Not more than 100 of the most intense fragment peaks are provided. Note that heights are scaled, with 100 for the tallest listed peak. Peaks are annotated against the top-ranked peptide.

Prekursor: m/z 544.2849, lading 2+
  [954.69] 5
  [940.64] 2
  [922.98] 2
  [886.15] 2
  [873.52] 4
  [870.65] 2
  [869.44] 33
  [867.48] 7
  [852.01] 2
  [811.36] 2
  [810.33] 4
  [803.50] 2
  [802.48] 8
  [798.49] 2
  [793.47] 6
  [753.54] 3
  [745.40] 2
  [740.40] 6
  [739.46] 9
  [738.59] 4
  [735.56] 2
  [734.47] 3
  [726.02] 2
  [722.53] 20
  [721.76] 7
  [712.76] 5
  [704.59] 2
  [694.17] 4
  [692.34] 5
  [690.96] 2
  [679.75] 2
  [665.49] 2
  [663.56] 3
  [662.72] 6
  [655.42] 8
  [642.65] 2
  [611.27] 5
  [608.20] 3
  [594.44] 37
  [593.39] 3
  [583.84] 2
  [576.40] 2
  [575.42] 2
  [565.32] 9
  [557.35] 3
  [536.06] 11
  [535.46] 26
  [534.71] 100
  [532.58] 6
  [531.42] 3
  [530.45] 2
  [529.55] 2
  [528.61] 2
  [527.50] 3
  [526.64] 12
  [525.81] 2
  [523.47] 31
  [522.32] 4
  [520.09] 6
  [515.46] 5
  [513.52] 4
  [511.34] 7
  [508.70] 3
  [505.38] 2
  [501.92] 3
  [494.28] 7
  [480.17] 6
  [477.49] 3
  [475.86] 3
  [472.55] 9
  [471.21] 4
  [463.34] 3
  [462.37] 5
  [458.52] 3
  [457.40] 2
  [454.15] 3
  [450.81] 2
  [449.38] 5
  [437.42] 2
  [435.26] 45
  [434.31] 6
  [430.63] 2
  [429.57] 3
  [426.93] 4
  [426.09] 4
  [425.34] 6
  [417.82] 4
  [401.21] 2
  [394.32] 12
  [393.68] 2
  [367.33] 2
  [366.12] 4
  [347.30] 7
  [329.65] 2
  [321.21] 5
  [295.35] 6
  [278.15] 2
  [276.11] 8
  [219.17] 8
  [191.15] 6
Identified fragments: 394.32 y3, 523.47 y4, 594.44 y5, 722.53 y6, 869.44 y7, 435.26 y7^2, 219.17 b2, 494.28 b4, 565.32 b5, 793.47 b7, 505.38 y4-H2O, 191.15 a2, 535.46 parent-H2O^2
First choice: FAFQAEVNR[Label:13C(6)] - 99%
Formula: C43[13C]6H72N14O14
Theoretical neutral mass: 1086.5554 Da
Precursor mass error: -0.1 ppm
Intensity explained: 35%
Backbone bonds with an ion: 6 of 8
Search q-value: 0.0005
Protein's organism: Mus musculus
Measured neutral mass: 1086.555 Da

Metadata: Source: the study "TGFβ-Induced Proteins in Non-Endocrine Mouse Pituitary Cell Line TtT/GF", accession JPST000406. The analysed material came from Mus musculus. Recorded for this sample: strain: TtT/GF; material: cultured cells; silac mix: vehicle (light) and TGFβ (heavy); fraction: fraction 9. Digestion protease: trypsin. The peptides were measured on LTQ Orbitrap. Fragment masses are of low resolution, good to about 0.5 m/z.